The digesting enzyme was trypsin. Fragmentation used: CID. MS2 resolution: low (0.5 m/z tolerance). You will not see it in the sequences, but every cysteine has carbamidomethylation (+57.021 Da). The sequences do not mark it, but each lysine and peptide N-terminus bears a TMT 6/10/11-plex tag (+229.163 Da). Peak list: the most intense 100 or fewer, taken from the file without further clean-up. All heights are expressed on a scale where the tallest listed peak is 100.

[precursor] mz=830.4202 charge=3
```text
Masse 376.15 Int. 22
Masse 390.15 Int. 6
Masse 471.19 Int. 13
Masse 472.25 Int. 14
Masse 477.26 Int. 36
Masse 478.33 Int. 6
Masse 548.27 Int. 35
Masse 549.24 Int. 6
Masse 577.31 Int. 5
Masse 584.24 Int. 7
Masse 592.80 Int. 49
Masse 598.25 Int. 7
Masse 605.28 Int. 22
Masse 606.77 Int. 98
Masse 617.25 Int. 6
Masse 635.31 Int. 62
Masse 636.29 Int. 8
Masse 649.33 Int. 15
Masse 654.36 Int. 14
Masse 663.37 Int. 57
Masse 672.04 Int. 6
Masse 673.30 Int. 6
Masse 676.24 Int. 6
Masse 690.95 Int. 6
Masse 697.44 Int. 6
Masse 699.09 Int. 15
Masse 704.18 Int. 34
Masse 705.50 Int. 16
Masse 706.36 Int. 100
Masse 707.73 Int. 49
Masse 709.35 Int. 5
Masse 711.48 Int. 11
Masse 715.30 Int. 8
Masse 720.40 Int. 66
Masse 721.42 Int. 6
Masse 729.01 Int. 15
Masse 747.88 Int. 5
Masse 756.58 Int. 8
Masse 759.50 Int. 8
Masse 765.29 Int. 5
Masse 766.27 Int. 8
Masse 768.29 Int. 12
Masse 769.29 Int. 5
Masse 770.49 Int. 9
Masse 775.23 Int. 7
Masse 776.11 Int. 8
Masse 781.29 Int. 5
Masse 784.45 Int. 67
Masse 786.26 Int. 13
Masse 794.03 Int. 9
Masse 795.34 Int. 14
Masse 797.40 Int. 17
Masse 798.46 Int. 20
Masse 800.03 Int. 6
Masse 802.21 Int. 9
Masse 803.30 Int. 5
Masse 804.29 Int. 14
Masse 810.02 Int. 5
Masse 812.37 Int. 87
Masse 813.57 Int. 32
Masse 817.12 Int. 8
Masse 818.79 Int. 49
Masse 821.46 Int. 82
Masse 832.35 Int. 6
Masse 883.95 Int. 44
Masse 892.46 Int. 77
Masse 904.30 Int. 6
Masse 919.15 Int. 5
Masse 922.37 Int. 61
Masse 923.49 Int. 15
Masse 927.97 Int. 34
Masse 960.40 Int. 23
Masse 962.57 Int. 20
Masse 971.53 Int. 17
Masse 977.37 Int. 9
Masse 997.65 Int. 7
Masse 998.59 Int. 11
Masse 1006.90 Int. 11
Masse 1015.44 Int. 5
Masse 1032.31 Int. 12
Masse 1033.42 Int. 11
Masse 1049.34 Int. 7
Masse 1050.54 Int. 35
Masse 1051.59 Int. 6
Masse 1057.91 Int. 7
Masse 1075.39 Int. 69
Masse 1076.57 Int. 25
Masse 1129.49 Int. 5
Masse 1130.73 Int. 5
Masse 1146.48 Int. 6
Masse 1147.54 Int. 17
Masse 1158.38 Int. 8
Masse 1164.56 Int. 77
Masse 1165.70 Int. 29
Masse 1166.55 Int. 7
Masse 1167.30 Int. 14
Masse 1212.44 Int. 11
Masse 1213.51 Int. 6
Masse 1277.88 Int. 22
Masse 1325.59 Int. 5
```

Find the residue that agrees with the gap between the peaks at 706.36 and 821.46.
With a residue mass of 115.03, aspartate (D) matches the gap of 115.10.

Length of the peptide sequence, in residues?
Length: 18 residues.

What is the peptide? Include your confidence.
#1 CSQVQQDHLNQTDASATK - 99%

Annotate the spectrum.
376.15 is y1 | 477.26 is y2 | 548.27 is y3 | 635.31 is y4 | 706.36 is y5 | 821.46 is y6 | 922.37 is y7 | 1050.54 is y8 | 1164.56 is y9 | 707.73 is y11²⁺ | 765.29 is y12²⁺ | 390.15 is b1 | 605.28 is b3 | 704.18 is b4 | 960.40 is b6 | 1075.39 is b7 | 1212.44 is b8 | 606.77 is b8²⁺ | 1325.59 is b9 | 663.37 is b9²⁺ | 720.40 is b10²⁺ | 784.45 is b11²⁺ | 892.46 is b13²⁺ | 927.97 is b14²⁺ | 971.53 is b15²⁺ | 617.25 is y4-H2O | 1146.48 is y9-H2O | 1147.54 is y9-NH3 | 654.36 is b9-H2O²⁺ | 711.48 is b10-H2O²⁺ | 962.57 is b15-H2O²⁺ | 577.31 is a3 | 804.29 is y6-NH3 or a5 | 1006.90 is b16²⁺ or y16²⁺ | 478.33 is y2+i | 549.24 is y3+i | 636.29 is y4+i | 923.49 is y7+i | 1051.59 is y8+i | 1076.57 is b7+i | 1165.70 is y9+i | 1213.51 is b8+i